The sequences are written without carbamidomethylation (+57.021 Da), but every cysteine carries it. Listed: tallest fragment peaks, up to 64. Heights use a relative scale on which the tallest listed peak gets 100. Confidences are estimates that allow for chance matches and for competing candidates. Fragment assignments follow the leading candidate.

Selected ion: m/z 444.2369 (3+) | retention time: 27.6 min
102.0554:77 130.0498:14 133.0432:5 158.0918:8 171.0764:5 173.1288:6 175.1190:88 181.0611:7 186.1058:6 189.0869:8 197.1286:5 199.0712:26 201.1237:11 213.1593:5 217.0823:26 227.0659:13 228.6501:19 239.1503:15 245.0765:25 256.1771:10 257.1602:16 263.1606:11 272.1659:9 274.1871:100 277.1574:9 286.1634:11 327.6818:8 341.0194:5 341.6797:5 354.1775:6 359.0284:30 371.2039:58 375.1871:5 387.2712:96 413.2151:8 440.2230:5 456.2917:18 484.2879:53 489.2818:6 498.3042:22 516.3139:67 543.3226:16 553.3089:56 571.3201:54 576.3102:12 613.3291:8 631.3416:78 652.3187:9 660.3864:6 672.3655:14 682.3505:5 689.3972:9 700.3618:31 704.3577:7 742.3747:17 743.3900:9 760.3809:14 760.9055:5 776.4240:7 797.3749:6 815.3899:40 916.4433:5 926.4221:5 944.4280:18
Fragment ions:
mz,ion
175.1190,y1
274.1871,y2
387.2712,y3
516.3139,y4
631.3416,y5
760.3809,y6
256.1771,b2
371.2039,b3
186.1058,b3++
484.2879,b4
571.3201,b5
286.1634,b5++
700.3618,b6
815.3899,b7
944.4280,b8
158.0918,y1-NH3
257.1602,y2-NH3
498.3042,y4-H2O
613.3291,y5-H2O
742.3747,y6-H2O
239.1503,b2-NH3
354.1775,b3-NH3
553.3089,b5-H2O
277.1574,b5-H2O++
682.3505,b6-H2O
341.6797,b6-H2O++
797.3749,b7-H2O
926.4221,b8-H2O
456.2917,a4
543.3226,a5
672.3655,a6
916.4433,a8
173.1288,int. LS-CO
189.0869,int. SE-CO
199.0712,int. SE-H2O
201.1237,int. LS
213.1593,int. IV
217.0823,int. SE
227.0659,int. ED-H2O
245.0765,int. ED
102.0554,imm E
Possible identities:
1. VRDLSEDEIVR | 0.99
PTMs: none
Calculated monoisotopic mass: 1329.6888 Da
Precursor mass error: +0.0 ppm
Matched intensity: 85%
Bond coverage: 9 of 10
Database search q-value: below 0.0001

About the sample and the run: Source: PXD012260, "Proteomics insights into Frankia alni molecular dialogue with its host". Taxonomy: Frankia alni ACN14a. The enzyme used for digestion was trypsin. Instrument of acquisition: Q Exactive.